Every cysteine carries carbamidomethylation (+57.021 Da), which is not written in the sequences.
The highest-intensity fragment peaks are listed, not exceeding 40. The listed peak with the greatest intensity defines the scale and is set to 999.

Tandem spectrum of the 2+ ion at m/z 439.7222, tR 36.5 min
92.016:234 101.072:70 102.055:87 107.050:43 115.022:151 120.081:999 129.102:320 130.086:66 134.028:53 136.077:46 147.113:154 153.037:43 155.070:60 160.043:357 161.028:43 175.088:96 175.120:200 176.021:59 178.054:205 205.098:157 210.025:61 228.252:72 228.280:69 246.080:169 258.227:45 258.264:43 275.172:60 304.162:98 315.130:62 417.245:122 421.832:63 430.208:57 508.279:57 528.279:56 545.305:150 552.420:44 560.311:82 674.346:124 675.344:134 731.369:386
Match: FGEQIER
P(correct): 99%
Modifications: none
Formula: C38H59N11O13
Error: +0.5 ppm
Share of listed intensity explained: 47%
Bonds covered: 6 of 6
Measured neutral mass: 877.430 Da
Peak labels: imm. Q (101.072), imm. E (102.055), imm. F (120.081), y1 (175.120), b2 (205.098), y2 (304.162), int. GEQ (315.130), y3 (417.245), y4-NH3 (528.279), y4 (545.305), y5 (674.346), y6 (731.369)

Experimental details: Sample source (organism): Temnothorax nylanderi. Digestion protease: trypsin. Peptides were fragmented with HCD and the spectra were recorded on Q Exactive HF.